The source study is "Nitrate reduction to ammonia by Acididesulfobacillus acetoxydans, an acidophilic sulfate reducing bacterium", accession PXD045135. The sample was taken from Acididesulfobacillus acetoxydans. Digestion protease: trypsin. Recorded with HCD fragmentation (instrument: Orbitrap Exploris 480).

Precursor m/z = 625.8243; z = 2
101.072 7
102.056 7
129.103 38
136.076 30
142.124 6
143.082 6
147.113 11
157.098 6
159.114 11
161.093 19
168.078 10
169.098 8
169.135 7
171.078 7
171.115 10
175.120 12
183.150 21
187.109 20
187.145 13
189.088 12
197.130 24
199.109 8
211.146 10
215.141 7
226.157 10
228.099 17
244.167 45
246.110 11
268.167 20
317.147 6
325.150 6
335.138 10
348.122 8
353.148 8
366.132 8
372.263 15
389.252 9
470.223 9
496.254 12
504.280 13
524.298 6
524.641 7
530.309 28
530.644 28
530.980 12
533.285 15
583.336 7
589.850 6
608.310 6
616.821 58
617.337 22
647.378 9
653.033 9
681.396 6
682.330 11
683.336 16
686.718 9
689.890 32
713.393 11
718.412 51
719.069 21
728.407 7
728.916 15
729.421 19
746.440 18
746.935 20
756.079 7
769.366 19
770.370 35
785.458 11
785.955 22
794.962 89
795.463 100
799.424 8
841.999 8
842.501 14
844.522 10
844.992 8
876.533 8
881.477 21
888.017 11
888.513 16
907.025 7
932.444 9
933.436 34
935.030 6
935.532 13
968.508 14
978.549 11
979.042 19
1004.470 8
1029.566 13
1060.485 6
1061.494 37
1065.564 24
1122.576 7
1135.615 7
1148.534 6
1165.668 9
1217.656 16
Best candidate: QGPSYTIDTLR, probability 99%
Theoretical neutral mass: 1249.6303 Da
Protein: Probable nicotinate-nucleotide adenylyltransferase (nadD, A0A8S0XUG5)
Residues: 105-115
Protein's organism: Acididesulfobacillus acetoxydans
Observed mass: 1249.634 Da
Ion assignments: parent-H2O 2+ at 616.82, y6 at 718.41, Y immonium at 136.08, y9 at 1065.56, y7 at 881.48, y9 2+ at 533.29, y8 at 968.51, y4 at 504.28, y1 at 175.12, b2-H2O at 168.08, y3 at 389.25, b4-NH3 at 353.15, y10 at 1122.58, a1 at 101.07
Probable second peptide in the scan: TSGAYSWGTYR (2+), giving b2 at 189.09, b3 at 246.11, b4 at 317.15, y4 at 496.25, y5 at 682.33, y6 at 769.37, y9 at 1060.49